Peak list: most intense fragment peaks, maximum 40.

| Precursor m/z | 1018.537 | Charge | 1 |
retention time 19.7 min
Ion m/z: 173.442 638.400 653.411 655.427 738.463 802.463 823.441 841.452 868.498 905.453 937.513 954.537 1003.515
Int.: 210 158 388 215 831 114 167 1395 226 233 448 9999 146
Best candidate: SEM[Oxidation]PAAKRL
ID confidence: highly likely
Alternative assignments: none
PTMs: oxidation on M3
Chemical formula: C42H75N13O14S
Calculated mass: 1017.5277 Da
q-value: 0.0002
Protein match: General transcription factor IIF subunit 1 (GTF2F1, P35269)
Protein positions: 415-423
Protein's organism: Homo sapiens
Peak annotations: 655.427: y6, 802.463: y7, 638.400: y6-17, 738.463: y7-64, 823.441: b8-64, 954.537: precursor-64

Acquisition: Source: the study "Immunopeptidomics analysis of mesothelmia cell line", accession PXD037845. The sample originates from Homo sapiens. Note that the peptides were measured with no protease digestion. Note that the instrument was Orbitrap Fusion.